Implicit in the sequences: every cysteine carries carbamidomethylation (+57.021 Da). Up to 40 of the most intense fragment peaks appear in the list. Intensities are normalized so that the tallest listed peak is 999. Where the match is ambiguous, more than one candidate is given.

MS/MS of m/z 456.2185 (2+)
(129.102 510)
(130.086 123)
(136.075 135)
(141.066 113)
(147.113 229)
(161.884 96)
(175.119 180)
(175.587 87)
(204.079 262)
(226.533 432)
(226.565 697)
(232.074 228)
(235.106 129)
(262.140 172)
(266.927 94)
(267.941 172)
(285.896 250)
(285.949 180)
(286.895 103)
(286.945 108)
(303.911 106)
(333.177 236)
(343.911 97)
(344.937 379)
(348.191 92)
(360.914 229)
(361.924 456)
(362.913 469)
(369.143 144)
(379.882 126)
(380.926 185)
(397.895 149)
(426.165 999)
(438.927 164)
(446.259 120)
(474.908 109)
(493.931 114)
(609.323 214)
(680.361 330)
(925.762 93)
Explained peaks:
y1-H2O: 129.102
y1-NH3: 130.086
imm. Y: 136.075
y1: 147.113
a2: 204.079
b2: 232.074
y2: 262.140
y3: 333.177
int. AYL: 348.191
y4: 446.259
y5: 609.323
y6: 680.361
Match: ACAYLADK, almost certain
Formula: C39H62N10O13S
Monoisotopic mass: 910.4219 Da
Error: +0.7 ppm
Backbone bonds with an ion: 6 of 7
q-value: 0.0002
Residues the ladder does not order: A1-C2

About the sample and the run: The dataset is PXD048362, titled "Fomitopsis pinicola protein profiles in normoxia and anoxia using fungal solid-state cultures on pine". The sample originates from Fomitopsis pinicola. Proteins were digested with trypsin. Measured on Orbitrap Exploris 480.